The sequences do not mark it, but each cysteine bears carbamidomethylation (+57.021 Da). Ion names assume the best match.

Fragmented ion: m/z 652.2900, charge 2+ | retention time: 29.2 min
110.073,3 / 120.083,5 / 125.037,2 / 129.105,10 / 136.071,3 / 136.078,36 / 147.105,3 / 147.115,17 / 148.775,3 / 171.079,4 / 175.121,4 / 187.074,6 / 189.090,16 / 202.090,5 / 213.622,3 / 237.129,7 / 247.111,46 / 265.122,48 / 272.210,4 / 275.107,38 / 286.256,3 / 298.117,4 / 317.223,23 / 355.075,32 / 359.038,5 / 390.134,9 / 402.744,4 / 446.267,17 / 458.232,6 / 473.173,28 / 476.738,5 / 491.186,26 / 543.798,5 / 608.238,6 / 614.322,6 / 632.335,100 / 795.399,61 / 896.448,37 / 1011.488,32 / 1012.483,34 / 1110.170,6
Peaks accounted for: 147.115 y1 +K, 317.223 y3 +GL, 446.267 y4 +E, 632.335 y6 +GE, 795.399 y7 +Y, 896.448 y8 +T, 1011.488 y9 +D, 129.105 y1-18, 614.322 y6-18, 275.107 b2-18, 390.134 b3-18, 491.186 b4-18, 265.122 a2, 187.074 internal GE, 136.078 imm(Y), 1012.483 y9+i
Peptide call: Q[Deamidated]YDTYGEEGLK, probability 90%
Modified residues: deamidation on Q1
Chemical formula: C57H82N12O23
Theoretical neutral mass: 1302.5616 Da
From protein: DnaJ homolog subfamily B member 11 (DNAJB11, Q9UBS4)
Position in protein: 85-95
Observed mass: 1302.565 Da
Stretches of unproven order: Q1-Y2, G6-E7, G9-L10

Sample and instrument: Material from Homo sapiens was analysed. Digestion was done with trypsin. Fragmentation used: HCD.